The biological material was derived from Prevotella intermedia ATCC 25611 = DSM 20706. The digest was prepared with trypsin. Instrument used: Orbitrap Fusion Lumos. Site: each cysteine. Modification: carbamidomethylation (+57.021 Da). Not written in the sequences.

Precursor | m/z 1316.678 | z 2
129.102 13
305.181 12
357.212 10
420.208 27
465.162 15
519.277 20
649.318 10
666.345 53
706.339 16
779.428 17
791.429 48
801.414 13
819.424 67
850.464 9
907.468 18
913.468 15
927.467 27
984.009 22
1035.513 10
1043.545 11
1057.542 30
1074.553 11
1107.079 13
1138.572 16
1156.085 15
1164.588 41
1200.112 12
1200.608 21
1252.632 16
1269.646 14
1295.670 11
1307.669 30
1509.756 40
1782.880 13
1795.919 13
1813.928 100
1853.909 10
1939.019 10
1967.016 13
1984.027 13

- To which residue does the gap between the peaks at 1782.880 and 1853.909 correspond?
  A gap of 71.029 fits alanine (A), residue mass 71.037.

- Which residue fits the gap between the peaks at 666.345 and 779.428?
  The residue matching the gap of 113.083 is leucine or isoleucine (L/I), residue mass 113.084.

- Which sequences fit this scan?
  KLDEYGIPYQRPAGGHAIFVDASK 99%

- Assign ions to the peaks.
  129.102 → y1-H2O
305.181 → y3
357.212 → b3
420.208 → y4
465.162 → int DEYG
519.277 → y5
649.318 → b5
666.345 → y6
706.339 → b6
779.428 → y7
791.429 → a7
801.414 → b7-H2O
819.424 → b7
850.464 → y8
907.468 → y17++
927.467 → b17++
984.009 → b18++
1057.542 → b19++
1107.079 → b20++
1138.572 → y21++
1156.085 → b21-NH3++
1164.588 → b21++
1200.112 → b22++
1200.608 → b22++ M+1
1252.632 → y23++
1269.646 → y13
1307.669 → parent-H2O++
1782.880 → b16
1795.919 → y17-H2O
1813.928 → y17
1853.909 → b17
1939.019 → a18
1967.016 → b18
1984.027 → y19

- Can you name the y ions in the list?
  y3, y4, y5, y6, y7, y8, y13, y17, y19, y21 and y23.

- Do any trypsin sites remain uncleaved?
  Uncut after K1; total 1.

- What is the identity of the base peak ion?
  mz=1813.928; ion=y17; description=the last 17 residues (PYQRPAGGHAIFVDASK), charge 1+